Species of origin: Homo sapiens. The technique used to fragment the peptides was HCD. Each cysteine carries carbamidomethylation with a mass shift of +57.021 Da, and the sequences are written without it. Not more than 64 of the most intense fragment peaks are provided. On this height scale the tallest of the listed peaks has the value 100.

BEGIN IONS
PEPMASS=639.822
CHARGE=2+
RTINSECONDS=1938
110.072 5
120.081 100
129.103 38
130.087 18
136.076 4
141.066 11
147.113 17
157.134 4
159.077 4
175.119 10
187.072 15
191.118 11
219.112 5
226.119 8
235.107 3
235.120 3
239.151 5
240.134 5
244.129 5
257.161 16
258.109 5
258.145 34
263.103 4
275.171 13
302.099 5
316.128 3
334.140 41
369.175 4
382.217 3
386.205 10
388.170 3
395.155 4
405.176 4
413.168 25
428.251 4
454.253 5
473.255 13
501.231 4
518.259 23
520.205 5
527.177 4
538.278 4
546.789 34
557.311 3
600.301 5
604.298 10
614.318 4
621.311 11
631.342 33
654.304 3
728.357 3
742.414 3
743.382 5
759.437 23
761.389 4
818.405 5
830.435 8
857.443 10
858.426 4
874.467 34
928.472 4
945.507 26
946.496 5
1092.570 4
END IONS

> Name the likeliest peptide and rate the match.
ADFADKLNEQK - high

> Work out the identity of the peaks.
immonium F: 120.081
b3: 334.140
y1-H2O: 129.103
y9 2+: 546.789
y7: 874.467
y2-NH3: 258.145
y5: 631.342
y8: 945.507
y4: 518.259
y6: 759.437
y1-NH3: 130.087
y1: 147.113
y2-H2O: 257.161
b2: 187.072
y2: 275.171
y8 2+: 473.255
internal FA-CO: 191.118
y3-H2O: 386.205
y7-NH3: 857.443
y10 2+: 604.298
internal FA: 219.112
internal EQ: 258.109
b7-H2O: 743.382
internal DK: 244.129
b5: 520.205
a2: 159.077
internal ADKL: 428.251
y9-NH3 2+: 538.278
y9: 1092.570
y8-NH3: 928.472
y4-NH3: 501.231
internal DF: 263.103
b4: 405.176
y5-NH3: 614.318
b7: 761.389
b3-H2O: 316.128
y6-NH3: 742.414
internal DF-CO: 235.107

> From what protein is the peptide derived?
ATP synthase peripheral stalk subunit b, mitochondrial (ATP5PB, P24539), residues 121 to 131.

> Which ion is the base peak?
The identity of the m/z 120.081 peak is immonium F: the immonium ion of phenylalanine.

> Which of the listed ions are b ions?
b2, b3, b4, b5 and b7.

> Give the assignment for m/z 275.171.
m/z 275.171 is assigned as y2, that is, the last 2 residues (QK), charge 1+.